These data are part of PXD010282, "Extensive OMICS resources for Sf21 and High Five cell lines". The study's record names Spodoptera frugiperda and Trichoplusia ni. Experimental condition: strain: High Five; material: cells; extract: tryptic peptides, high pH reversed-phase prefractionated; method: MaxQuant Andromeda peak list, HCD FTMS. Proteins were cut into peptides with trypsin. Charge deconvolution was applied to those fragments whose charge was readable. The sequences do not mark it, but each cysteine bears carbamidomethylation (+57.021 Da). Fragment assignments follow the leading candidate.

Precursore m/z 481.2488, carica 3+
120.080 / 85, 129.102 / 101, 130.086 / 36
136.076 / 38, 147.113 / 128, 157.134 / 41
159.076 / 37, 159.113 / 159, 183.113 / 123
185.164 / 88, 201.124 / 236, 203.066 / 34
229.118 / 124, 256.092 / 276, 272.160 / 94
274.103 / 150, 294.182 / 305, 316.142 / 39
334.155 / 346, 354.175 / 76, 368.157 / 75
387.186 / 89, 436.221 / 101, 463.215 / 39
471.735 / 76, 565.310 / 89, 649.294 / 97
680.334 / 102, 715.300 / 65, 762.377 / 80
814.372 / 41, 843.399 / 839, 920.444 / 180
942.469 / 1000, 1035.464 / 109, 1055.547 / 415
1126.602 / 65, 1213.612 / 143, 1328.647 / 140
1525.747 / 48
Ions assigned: 147.113 y1 +K, 294.182 y2 +F, 565.310 y4 +RD, 680.334 y5 +D, 843.399 y6 +Y, 942.469 y7 +V, 471.735 y7²⁺, 1055.547 y8 +I, 1126.602 y9 +A, 1213.612 y10 +S, 1328.647 y11 +D, 229.118 b2 +LD, 387.186 b4 +SA, 129.102 y1-H2O, 130.086 y1-NH3, 201.124 a2, 159.076 int. SA, 203.066 int. DS, 256.092 int. DSA-H2O, 272.160 int. SAI, 274.103 int. DSA, 120.080 immonium F, 136.076 immonium Y
Top hit: LDSAIVYDRDFK, probability 0.99
Molecular formula: C65H100N16O21; Monoisotopic mass: 1440.7249 Da; Explained intensity: 73%; Bond coverage: 10 of 11; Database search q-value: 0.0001; Precursor neutral mass: 1440.725 Da; Stretches of unproven order: R9-D10